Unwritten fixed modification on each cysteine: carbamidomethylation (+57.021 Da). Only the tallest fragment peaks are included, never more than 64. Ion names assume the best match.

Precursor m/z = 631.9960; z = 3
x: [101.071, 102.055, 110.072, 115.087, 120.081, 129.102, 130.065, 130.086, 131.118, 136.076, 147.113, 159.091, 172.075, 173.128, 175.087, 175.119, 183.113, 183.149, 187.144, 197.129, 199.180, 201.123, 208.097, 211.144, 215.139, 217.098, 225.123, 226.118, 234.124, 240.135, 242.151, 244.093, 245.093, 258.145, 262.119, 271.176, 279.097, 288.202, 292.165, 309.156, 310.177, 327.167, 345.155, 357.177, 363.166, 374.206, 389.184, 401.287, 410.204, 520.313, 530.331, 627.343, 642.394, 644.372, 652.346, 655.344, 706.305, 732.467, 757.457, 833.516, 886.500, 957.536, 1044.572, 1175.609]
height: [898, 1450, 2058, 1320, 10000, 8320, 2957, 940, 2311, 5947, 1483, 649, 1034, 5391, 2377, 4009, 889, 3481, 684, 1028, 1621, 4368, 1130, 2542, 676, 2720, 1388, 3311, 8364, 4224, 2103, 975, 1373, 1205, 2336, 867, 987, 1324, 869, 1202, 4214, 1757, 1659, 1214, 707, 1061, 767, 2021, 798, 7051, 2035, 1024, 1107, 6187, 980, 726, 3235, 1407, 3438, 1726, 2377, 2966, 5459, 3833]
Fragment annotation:
mz,ion
175.119,y1 +R
288.202,y2 +I
401.287,y3 +I
530.331,y4 +E
644.372,y5 +N
757.457,y6 +I
886.500,y7 +E
957.536,y8 +A
1044.572,y9 +S
1175.609,y10 +M
262.119,b2 +NF
363.166,b3 +T
271.176,y2-NH3
627.343,y5-NH3
245.093,b2-NH3
345.155,b3-H2O
234.124,a2
357.177,EIN internal
389.184,EKM internal
102.055,imm. E
120.081,imm. F
Sequence: NFTVEKMSAEINEIIR (99%)
Chemical formula: C82H136N22O27S; Calculated mass: 1892.9666 Da; Matched intensity: 40%; Bond coverage: 12 of 15; Residues the ladder does not order: N1-F2, V4-K6

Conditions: The origin of the sample is Homo sapiens. Proteome profiling of primary human dermal fibroblasts and endothelial cells stimulated with interleukin 1-beta, fractionated into secreted, cytoplasmic and nuclear proteins, to define cell type-specific inflammatory signatures. This dataset holds the nuclear protein fraction of stimulated fibroblasts only. The sample: material: fibroblast cells; treatment: interleukin 1-beta; extract: nuclear protein fraction; method: data-dependent LC-MS/MS, Q Exactive, label-free. The peptides result from digestion with trypsin. Fragmented by HCD.